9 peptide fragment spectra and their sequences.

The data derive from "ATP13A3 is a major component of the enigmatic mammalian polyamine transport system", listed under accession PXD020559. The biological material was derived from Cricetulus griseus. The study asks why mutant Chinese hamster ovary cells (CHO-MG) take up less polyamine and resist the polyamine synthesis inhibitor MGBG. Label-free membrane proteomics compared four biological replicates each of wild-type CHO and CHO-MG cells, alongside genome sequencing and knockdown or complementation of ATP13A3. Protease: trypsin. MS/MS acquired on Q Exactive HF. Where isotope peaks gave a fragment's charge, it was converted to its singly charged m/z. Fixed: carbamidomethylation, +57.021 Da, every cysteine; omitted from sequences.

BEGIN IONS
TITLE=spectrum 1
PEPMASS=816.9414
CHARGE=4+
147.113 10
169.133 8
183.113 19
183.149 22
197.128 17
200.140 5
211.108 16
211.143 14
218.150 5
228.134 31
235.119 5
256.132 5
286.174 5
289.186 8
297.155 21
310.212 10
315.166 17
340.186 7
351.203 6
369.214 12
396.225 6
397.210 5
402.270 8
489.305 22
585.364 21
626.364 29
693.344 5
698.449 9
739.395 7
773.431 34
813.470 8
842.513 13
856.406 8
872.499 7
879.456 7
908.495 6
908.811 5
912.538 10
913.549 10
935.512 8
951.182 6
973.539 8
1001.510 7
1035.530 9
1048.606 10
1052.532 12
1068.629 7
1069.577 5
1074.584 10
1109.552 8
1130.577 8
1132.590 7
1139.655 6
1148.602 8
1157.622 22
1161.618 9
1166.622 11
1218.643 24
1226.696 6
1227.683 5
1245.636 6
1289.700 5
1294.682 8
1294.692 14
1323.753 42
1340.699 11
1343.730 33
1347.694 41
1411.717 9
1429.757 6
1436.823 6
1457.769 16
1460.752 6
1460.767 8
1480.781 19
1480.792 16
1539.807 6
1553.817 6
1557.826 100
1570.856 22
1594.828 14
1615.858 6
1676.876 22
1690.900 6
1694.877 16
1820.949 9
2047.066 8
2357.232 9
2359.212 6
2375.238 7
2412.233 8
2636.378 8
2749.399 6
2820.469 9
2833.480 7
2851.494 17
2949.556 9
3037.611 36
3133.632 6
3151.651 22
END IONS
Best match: LNSVQSSERPLFLVHPIEGSTTVFHSLAAK
Est. probability: 99%
Intensity explained: 54%; Organism: Cricetulus griseus; Measured neutral mass: 3263.736 Da
Ion assignments: 147.11 is y1; 218.15 is y2; 289.19 is y3; 402.27 is y4; 489.31 is y5; 626.36 is y6; 773.43 is y7; 872.50 is y8; 973.54 is y9; 1074.58 is y10; 1161.62 is y11; 1218.64 is y12; 1347.69 is y13; 1460.77 is y14; 1557.83 is y15; 1694.88 is y16; 2636.38 is y24; 908.50 is y25+++; 2851.49 is y26; 951.18 is y26+++; 3037.61 is y28; 3151.65 is y29; 228.13 is b2; 315.17 is b3; 1001.51 is b9; 1570.86 is b14; 2047.07 is b18; 1539.81 is y15-H2O; 1676.88 is y16-H2O; 2833.48 is y26-H2O; 3133.63 is y29-H2O; 211.11 is b2-NH3; 297.16 is b3-H2O; 396.23 is b4-H2O; 397.21 is b4-NH3; 1340.70 is b12-H2O; 1553.82 is b14-NH3; 1690.90 is b15-NH3; 2375.24 is b22-H2O; 200.14 is a2; 183.15 is internal PL-CO; 211.14 is internal PL; 235.12 is internal HP; 340.19 is internal PIE

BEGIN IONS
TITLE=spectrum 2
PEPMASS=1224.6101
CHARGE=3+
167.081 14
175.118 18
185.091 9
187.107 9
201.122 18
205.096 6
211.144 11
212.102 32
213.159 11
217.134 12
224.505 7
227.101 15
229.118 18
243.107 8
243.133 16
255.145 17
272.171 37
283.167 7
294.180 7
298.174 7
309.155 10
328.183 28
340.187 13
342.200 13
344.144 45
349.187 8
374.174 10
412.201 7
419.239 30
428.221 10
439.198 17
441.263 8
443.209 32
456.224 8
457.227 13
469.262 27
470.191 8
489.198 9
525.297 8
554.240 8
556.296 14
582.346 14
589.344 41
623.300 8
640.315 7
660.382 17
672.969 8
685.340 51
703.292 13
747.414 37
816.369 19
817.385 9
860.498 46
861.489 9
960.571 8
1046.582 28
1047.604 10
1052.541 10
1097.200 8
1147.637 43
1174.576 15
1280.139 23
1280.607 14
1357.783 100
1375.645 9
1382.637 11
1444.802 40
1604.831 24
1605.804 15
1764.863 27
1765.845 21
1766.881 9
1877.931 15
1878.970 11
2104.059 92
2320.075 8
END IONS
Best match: DLDVLEMPSIPNPFPELCCSPLTSVLSAGLFPR
Est. probability: 99%
Intensity explained: 75%; Organism: Cricetulus griseus; Measured neutral mass: 3670.808 Da
Ion assignments: 175.12 is y1; 272.17 is y2; 419.24 is y3; 589.34 is y5; 660.38 is y6; 747.41 is y7; 860.50 is y8; 1046.58 is y10; 1147.64 is y11; 1357.78 is y13; 1444.80 is y14; 1604.83 is y15; 1764.86 is y16; 1877.93 is y17; 2104.06 is y19; 1052.54 is y19++; 1174.58 is y21++; 1280.14 is y23++; 229.12 is b2; 344.14 is b3; 443.21 is b4; 556.30 is b5; 685.34 is b6; 816.37 is b7; 255.15 is y2-NH3; 201.12 is a2; 167.08 is internal PS-H2O; 185.09 is internal PS; 187.11 is internal SV; 211.14 is internal IP; 212.10 is internal PN; 213.16 is internal VL; 227.10 is internal PE; 243.13 is internal LE; 298.17 is internal PSI; 309.16 is internal PNP; 328.18 is internal LDV; 340.19 is internal PEL; 342.20 is internal VLE; 374.17 is internal LEM; 456.22 is internal PNPF; 457.23 is internal DVLE

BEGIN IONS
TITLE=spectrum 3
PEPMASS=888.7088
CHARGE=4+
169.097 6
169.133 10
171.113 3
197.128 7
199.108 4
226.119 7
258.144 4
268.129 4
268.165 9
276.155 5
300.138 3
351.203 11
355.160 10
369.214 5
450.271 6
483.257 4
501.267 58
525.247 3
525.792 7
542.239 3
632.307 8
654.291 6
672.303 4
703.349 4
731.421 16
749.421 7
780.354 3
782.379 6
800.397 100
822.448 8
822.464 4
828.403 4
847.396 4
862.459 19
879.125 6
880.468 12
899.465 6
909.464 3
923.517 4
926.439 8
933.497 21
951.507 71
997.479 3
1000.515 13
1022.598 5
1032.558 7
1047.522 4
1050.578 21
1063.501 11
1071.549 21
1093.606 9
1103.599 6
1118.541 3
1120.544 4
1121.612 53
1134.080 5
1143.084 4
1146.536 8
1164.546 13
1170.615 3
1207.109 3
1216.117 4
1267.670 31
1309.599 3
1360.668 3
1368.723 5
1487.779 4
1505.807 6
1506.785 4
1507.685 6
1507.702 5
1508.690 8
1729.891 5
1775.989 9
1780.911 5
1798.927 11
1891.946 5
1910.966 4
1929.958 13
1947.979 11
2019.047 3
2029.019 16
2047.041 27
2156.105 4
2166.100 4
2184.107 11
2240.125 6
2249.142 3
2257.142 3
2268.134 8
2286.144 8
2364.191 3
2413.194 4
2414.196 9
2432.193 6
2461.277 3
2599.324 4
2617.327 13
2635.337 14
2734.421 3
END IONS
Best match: EPVRVPAMAVAPTSVHSSMVHTPVATVPAMPQEK
Est. probability: 99%
Intensity explained: 76%; Measured neutral mass: 3550.806 Da
Ion assignments: 276.16 is y2; 501.27 is y4; 632.31 is y5; 703.35 is y6; 800.40 is y7; 899.47 is y8; 1000.52 is y9; 1071.55 is y10; 1170.62 is y11; 1267.67 is y12; 1368.72 is y13; 1216.12 is y23++; 880.47 is b8; 951.51 is b9; 1050.58 is b10; 525.79 is b10++; 1121.61 is b11; 1505.81 is b15; 1729.89 is b17; 1947.98 is b19; 2047.04 is b20; 2184.11 is b21; 1143.08 is b22++; 258.14 is y2-H2O; 483.26 is y4-H2O; 782.38 is y7-H2O; 1891.95 is y18-H2O; 2413.19 is y23-H2O; 2414.20 is y23-NH3; 1207.11 is y23-H2O++; 731.42 is b7-H2O; 862.46 is b8-H2O; 933.50 is b9-H2O; 1032.56 is b10-H2O; 1103.60 is b11-H2O; 1798.93 is b18-H2O; 1929.96 is b19-H2O; 2029.02 is b20-H2O; 2166.10 is b21-H2O; 2268.13 is b22-NH3; 1134.08 is b22-H2O++; 2364.19 is b23-H2O; 2635.34 is b26-H2O; 2734.42 is b27-H2O; 199.11 is a2; 923.52 is a9; 2019.05 is a20; 2156.11 is a21; 169.10 is internal PA; 169.13 is internal PV-CO; 171.11 is internal AV; 197.13 is internal PV; 226.12 is internal PQ; 268.17 is internal VPA; 300.14 is internal PAM; 355.16 is internal PQE; 369.21 is internal VAPT; 525.25 is internal PAMPQ; 654.29 is internal PAMPQE

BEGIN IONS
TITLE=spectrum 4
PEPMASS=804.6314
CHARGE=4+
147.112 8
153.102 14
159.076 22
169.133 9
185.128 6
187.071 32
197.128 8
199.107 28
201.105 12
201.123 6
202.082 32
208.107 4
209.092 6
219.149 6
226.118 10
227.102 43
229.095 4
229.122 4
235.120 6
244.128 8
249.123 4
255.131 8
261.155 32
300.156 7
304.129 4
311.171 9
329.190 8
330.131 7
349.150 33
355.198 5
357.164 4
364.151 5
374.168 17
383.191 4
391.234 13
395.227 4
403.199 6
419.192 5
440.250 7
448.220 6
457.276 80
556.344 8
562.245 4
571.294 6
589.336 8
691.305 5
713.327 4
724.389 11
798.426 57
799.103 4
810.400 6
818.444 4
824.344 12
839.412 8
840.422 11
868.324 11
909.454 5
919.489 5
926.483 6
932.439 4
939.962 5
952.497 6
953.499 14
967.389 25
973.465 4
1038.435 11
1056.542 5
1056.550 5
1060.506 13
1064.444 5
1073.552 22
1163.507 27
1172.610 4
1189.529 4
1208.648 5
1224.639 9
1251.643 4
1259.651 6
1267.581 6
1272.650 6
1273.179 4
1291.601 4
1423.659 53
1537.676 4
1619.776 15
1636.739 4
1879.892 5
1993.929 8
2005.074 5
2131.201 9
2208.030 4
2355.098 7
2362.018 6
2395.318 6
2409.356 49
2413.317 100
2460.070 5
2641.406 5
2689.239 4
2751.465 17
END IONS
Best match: DALPEFSTFDVDMKPVPHESCQEVPVNK
Est. probability: 99%
Intensity explained: 30%; Organism: Cricetulus griseus; Measured neutral mass: 3214.496 Da
Ion assignments: 147.11 is y1; 261.16 is y2; 457.28 is y4; 556.34 is y5; 973.47 is y8; 1060.51 is y9; 1423.66 is y12; 1619.78 is y14; 810.40 is y14++; 939.96 is y16++; 1993.93 is y17; 2208.03 is y19; 2355.10 is y20; 187.07 is b2; 300.16 is b3; 244.13 is y2-NH3; 440.25 is y4-NH3; 159.08 is a2; 311.17 is internal PVN; 330.13 is internal DVD; 364.15 is internal EFS; 374.17 is internal PEF; 562.25 is internal PEFST

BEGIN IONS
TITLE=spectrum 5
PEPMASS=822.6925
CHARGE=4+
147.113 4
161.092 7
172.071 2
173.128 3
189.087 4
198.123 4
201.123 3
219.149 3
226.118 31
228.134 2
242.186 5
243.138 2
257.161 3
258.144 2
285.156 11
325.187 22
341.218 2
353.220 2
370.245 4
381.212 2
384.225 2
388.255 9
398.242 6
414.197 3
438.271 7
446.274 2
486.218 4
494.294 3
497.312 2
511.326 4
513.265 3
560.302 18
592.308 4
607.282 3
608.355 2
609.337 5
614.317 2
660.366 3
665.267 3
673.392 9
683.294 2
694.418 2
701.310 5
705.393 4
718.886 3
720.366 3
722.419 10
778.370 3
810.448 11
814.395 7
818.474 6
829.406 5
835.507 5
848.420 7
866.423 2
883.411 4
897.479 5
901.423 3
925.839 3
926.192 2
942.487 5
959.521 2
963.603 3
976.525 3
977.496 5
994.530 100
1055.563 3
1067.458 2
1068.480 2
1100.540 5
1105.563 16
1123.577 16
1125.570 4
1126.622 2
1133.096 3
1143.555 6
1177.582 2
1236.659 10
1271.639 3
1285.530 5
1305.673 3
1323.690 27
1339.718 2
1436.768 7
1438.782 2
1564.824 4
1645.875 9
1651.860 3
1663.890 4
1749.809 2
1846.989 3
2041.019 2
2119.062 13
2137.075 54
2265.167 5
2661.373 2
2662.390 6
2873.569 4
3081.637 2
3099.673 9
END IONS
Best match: TSPQVLGNILKPGTTESGALSLEPSHIGDLQK
Est. probability: 99%
Intensity explained: 73%; Measured neutral mass: 3286.741 Da
Ion assignments: 147.11 is y1; 388.26 is y3; 560.30 is y5; 673.39 is y6; 810.45 is y7; 897.48 is y8; 994.53 is y9; 1123.58 is y10; 1236.66 is y11; 1323.69 is y12; 1436.77 is y13; 718.89 is y13++; 1564.82 is y15; 1651.86 is y16; 2137.08 is y21; 2265.17 is y22; 1133.10 is y22++; 2662.39 is y26; 925.84 is y27+++; 3099.67 is y30; 189.09 is b2; 414.20 is b4; 513.27 is b5; 257.16 is y2-H2O; 370.25 is y3-H2O; 243.14 is y4-H2O++; 976.53 is y9-H2O; 977.50 is y9-NH3; 1105.56 is y10-H2O; 1305.67 is y12-H2O; 2119.06 is y21-H2O; 3081.64 is y30-H2O; 161.09 is a2; 258.14 is a3; 172.07 is internal GN; 173.13 is internal LS-CO; 198.12 is internal PQ-CO; 201.12 is internal LS; 226.12 is internal PQ; 228.13 is internal QV; 242.19 is internal LK; 285.16 is internal LGN; 325.19 is internal PQV; 341.22 is internal QVL; 384.23 is internal VLGN; 398.24 is internal QVLG; 438.27 is internal PQVL; 486.22 is internal PGTTE; 607.28 is internal PSHIGD; 609.34 is internal PQVLGN

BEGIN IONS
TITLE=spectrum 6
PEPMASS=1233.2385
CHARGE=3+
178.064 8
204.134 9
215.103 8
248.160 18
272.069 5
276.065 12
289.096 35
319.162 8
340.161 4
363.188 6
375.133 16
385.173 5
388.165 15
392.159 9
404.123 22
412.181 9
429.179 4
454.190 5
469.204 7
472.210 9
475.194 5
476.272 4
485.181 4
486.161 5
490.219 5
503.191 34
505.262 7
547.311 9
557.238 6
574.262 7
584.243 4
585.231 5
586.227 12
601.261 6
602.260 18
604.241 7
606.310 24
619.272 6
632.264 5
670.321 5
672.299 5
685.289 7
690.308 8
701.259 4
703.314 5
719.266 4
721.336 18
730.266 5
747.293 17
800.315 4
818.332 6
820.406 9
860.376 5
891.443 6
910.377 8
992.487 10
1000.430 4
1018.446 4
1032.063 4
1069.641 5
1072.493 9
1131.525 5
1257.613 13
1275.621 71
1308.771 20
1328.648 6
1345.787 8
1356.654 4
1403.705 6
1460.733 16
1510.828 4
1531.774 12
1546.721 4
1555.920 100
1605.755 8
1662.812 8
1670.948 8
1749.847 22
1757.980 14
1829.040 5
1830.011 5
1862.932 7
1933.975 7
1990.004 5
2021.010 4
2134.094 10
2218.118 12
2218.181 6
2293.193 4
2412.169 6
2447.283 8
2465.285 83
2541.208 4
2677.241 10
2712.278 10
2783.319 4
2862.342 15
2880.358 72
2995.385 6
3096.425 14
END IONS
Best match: VDCQVTDPAGNEYDLSALSMAGKPWTAVDTSVDGK
Est. probability: 99%
Intensity explained: 55%; Measured neutral mass: 3696.694 Da
Ion assignments: 204.13 is y2; 319.16 is y3; 505.26 is y5; 606.31 is y6; 721.34 is y7; 820.41 is y8; 891.44 is y9; 992.49 is y10; 1275.62 is y12; 1403.71 is y13; 1460.73 is y14; 1531.77 is y15; 1662.81 is y16; 1749.85 is y17; 1862.93 is y18; 1933.98 is y19; 2021.01 is y20; 2134.09 is y21; 2412.17 is y23; 2541.21 is y24; 2712.28 is y26; 1356.65 is y26++; 2783.32 is y27; 2880.36 is y28; 2995.39 is y29; 3096.43 is y30; 215.10 is b2; 375.13 is b3; 503.19 is b4; 602.26 is b5; 703.31 is b6; 818.33 is b7; 1546.72 is b29++; 1257.61 is y12-H2O; 2862.34 is y28-H2O; 485.18 is b4-H2O; 486.16 is b4-NH3; 584.24 is b5-H2O; 585.23 is b5-NH3; 685.29 is b6-H2O; 800.32 is b7-H2O; 475.19 is a4; 574.26 is a5; 276.07 is internal DC; 289.10 is internal CQ; 340.16 is internal PAGN; 385.17 is internal TDPA; 388.17 is internal CQV; 404.12 is internal DCQ; 469.20 is internal PAGNE; 632.26 is internal PAGNEY; 670.32 is internal PWTAVD

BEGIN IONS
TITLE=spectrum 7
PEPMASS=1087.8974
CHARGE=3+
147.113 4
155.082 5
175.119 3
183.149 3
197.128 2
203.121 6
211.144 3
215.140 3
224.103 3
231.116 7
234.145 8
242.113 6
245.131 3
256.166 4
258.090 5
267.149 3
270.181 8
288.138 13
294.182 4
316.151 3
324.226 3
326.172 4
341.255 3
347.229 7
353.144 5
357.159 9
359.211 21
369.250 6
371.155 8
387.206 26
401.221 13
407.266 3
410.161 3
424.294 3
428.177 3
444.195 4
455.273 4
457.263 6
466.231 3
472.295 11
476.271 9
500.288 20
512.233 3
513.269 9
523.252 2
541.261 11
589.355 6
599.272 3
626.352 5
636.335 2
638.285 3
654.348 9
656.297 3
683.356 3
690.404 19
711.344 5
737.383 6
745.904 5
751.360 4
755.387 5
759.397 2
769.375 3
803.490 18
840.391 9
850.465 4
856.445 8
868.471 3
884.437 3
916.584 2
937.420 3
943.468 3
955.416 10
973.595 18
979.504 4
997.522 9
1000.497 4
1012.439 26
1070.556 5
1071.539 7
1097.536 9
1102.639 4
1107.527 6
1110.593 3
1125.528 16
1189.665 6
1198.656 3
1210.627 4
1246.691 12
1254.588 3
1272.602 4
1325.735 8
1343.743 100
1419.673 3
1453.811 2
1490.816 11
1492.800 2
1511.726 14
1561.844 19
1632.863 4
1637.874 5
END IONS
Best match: MVGVIPCVSGPLEDGLFFPGSEGIITLELSK
Est. probability: 99%
Intensity explained: 63%; Measured neutral mass: 3260.670 Da
Ion assignments: 147.11 is y1; 234.15 is y2; 347.23 is y3; 476.27 is y4; 589.36 is y5; 690.40 is y6; 803.49 is y7; 973.60 is y9; 1102.64 is y10; 1189.67 is y11; 1246.69 is y12; 1343.74 is y13; 1490.82 is y14; 745.90 is y14++; 1637.87 is y15; 231.12 is b2; 288.14 is b3; 387.21 is b4; 500.29 is b5; 856.45 is b8; 943.47 is b9; 1000.50 is b10; 1097.54 is b11; 1210.63 is b12; 1511.73 is b15; 1325.74 is y13-H2O; 203.12 is a2; 359.21 is a4; 472.30 is a5; 155.08 is internal GP; 183.15 is internal IP-CO; 197.13 is internal IT-H2O; 211.14 is internal IP; 215.14 is internal IT; 224.10 is internal SGP-H2O; 242.11 is internal SGP; 245.13 is internal FP; 256.17 is internal VGV; 258.09 is internal PC; 270.18 is internal GVI; 357.16 is internal PCV; 369.25 is internal VGVI; 371.16 is internal PGSE; 428.18 is internal PGSEG; 457.26 is internal ITLE; 512.23 is internal PLEDG; 541.26 is internal PGSEGI

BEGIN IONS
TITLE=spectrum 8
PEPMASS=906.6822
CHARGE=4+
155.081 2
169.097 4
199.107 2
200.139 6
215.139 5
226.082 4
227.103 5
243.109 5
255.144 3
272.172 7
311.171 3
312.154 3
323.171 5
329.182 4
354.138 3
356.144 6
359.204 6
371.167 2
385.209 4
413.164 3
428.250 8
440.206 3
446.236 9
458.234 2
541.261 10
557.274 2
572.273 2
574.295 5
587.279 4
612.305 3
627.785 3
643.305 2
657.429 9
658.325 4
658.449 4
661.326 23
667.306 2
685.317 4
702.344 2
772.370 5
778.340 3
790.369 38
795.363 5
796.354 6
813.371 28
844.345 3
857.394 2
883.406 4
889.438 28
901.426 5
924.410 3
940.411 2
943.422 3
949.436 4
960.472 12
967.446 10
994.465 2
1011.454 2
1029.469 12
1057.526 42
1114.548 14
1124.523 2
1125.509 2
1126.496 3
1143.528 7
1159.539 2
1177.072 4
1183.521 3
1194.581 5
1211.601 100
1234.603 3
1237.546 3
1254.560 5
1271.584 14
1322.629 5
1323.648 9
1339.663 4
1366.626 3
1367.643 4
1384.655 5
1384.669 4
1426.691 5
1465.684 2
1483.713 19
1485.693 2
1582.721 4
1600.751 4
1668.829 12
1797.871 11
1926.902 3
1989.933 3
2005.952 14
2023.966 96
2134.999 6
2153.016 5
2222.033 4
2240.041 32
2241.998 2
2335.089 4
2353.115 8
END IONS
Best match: AKEVTENEQNQLSEPEEGKGSQPGPAVESQSSPR
Est. probability: 99%
Intensity explained: 77%; Measured neutral mass: 3622.700 Da
Ion assignments: 272.17 is y2; 359.20 is y3; 446.24 is y4; 574.30 is y5; 661.33 is y6; 790.37 is y7; 889.44 is y8; 960.47 is y9; 1057.53 is y10; 1114.55 is y11; 1211.60 is y12; 1339.66 is y13; 1426.69 is y14; 1483.71 is y15; 1668.83 is y17; 1797.87 is y18; 1926.90 is y19; 2023.97 is y20; 2153.02 is y21; 2240.04 is y22; 2353.12 is y23; 1177.07 is y23++; 200.14 is b2; 329.18 is b3; 428.25 is b4; 901.43 is b8; 1143.53 is b10; 572.27 is b10++; 1271.58 is b11; 1384.67 is b12; 1600.75 is b14; 255.14 is y2-NH3; 557.27 is y5-NH3; 1194.58 is y12-NH3; 1322.63 is y13-NH3; 2005.95 is y20-H2O; 2135.00 is y21-H2O; 2222.03 is y22-H2O; 311.17 is b3-H2O; 312.15 is b3-NH3; 1125.51 is b10-H2O; 1126.50 is b10-NH3; 1254.56 is b11-NH3; 627.79 is b11-NH3++; 1367.64 is b12-NH3; 1582.72 is b14-H2O; 155.08 is internal PG; 169.10 is internal PA; 199.11 is internal EP-CO; 227.10 is internal EP; 243.11 is internal QN; 323.17 is internal PGPA; 356.14 is internal EPE; 371.17 is internal QNQ; 413.16 is internal PEEG; 541.26 is internal PEEGK

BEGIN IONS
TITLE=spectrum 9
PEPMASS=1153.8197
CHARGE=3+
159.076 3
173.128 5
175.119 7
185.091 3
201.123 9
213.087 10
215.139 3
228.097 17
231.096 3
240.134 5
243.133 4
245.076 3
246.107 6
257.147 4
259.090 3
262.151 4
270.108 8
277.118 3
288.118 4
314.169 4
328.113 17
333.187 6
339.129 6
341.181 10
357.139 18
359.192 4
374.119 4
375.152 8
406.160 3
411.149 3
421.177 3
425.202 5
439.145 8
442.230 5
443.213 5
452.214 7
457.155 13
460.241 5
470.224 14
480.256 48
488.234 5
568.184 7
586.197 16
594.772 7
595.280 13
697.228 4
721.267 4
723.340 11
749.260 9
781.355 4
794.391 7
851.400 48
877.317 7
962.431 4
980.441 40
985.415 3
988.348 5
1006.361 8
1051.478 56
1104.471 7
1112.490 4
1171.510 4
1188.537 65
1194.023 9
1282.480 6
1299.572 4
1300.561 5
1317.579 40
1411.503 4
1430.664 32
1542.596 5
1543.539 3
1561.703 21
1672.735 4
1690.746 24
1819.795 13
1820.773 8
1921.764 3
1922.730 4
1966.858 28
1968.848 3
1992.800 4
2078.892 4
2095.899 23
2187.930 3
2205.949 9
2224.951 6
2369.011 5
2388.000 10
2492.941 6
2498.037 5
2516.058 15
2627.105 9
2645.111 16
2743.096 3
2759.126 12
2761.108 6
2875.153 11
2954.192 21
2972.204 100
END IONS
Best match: LSGTEPDDEEYQEFEEMLEHAEGAQDFASR
Est. probability: 99%
Intensity explained: 81%; Measured neutral mass: 3458.437 Da
Ion assignments: 175.12 is y1; 262.15 is y2; 333.19 is y3; 480.26 is y4; 595.28 is y5; 723.34 is y6; 851.40 is y8; 980.44 is y9; 1051.48 is y10; 1188.54 is y11; 594.77 is y11++; 1317.58 is y12; 1430.66 is y13; 1561.70 is y14; 781.36 is y14++; 1690.75 is y15; 1819.80 is y16; 1966.86 is y17; 2095.90 is y18; 1112.49 is y19++; 1194.02 is y20++; 2516.06 is y21; 2645.11 is y22; 2875.15 is y24; 2972.20 is y25; 201.12 is b2; 359.19 is b4; 488.23 is b5; 962.43 is y9-H2O; 1171.51 is y11-NH3; 1299.57 is y12-H2O; 1300.56 is y12-NH3; 1672.74 is y15-H2O; 2205.95 is y19-H2O; 2369.01 is y20-H2O; 2498.04 is y21-H2O; 2627.11 is y22-H2O; 2743.10 is y23-NH3; 2954.19 is y25-H2O; 240.13 is b3-H2O; 341.18 is b4-H2O; 470.22 is b5-H2O; 173.13 is a2; 460.24 is a5; 159.08 is internal GT; 185.09 is internal PD-CO; 213.09 is internal PD; 215.14 is internal LE-CO; 228.10 is internal SGT-H2O; 231.10 is internal TE; 243.13 is internal LE; 245.08 is internal DE; 246.11 is internal SGT; 259.09 is internal EE; 270.11 is internal GTE-H2O; 277.12 is internal EF; 288.12 is internal GTE; 328.11 is internal PDD; 374.12 is internal DEE; 375.15 is internal SGTE; 406.16 is internal EFE; 457.16 is internal EPDD; 586.20 is internal PDDEE; 749.26 is internal PDDEEY